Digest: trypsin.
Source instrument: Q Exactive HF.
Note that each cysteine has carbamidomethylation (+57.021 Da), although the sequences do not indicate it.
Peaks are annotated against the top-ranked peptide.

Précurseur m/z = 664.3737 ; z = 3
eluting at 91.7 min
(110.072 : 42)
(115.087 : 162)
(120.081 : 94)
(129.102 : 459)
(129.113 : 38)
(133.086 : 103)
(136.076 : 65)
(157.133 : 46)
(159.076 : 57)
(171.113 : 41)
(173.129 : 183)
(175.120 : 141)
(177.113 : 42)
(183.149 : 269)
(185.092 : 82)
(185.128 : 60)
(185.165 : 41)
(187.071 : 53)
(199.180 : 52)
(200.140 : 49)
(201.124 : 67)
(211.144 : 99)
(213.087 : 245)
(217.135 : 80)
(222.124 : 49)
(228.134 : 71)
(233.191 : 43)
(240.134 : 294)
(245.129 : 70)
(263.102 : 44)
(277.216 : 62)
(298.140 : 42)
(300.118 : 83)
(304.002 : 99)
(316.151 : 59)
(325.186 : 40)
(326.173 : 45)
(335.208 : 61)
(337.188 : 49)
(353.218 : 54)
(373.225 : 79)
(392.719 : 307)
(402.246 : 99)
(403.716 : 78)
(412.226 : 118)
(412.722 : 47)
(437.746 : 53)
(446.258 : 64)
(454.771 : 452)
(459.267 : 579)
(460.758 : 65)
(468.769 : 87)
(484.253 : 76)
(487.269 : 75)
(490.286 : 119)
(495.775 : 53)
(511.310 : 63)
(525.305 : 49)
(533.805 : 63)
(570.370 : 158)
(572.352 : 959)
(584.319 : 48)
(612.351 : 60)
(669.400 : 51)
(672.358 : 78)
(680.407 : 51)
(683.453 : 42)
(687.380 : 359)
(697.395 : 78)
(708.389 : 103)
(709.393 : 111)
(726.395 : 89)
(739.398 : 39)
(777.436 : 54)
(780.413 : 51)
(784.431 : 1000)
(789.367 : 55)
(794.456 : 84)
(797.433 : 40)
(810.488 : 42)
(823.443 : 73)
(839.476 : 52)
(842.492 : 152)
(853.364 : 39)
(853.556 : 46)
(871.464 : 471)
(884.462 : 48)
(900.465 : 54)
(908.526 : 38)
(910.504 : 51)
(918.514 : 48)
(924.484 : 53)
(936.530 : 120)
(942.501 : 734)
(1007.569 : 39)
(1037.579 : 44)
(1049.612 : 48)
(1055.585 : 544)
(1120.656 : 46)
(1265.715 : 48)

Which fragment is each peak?
175.12 is y1, 402.25 is y4, 459.27 is y5, 572.35 is y6, 687.38 is y7, 784.43 is y8, 392.72 is y8 2+, 871.46 is y9, 942.50 is y10, 1055.59 is y11, 1265.72 is y13, 240.13 is b2, 337.19 is b3, 484.25 is b4, 612.35 is b5, 726.40 is b6, 823.44 is b7, 412.23 is b7 2+, 936.53 is b8, 468.77 is b8 2+, 1049.61 is b9, 525.31 is b9 2+, 1120.66 is b10, 924.48 is y10-H2O, 1037.58 is y11-H2O, 222.12 is b2-H2O, 708.39 is b6-H2O, 403.72 is b7-NH3 2+, 918.51 is b8-H2O, 157.13 is int IA-CO, 159.08 is int AS, 171.11 is int IG, 183.15 is int PI-CO, 185.09 is int SP, 185.13 is int IA, 211.14 is int PI, 213.09 is int PD, 217.14 is int PF-CO, 228.13 is int IGG, 245.13 is int PF, 300.12 is int SPD, 325.19 is int NPI, 326.17 is int PDI, 373.23 is int KPF, 487.27 is int PFKN, 584.32 is int PFKNP, 120.08 is imm. F, 129.11 is imm. R

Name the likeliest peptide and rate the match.
(-17.03)-QKPFKNPIIASPDIGGVAR (99%)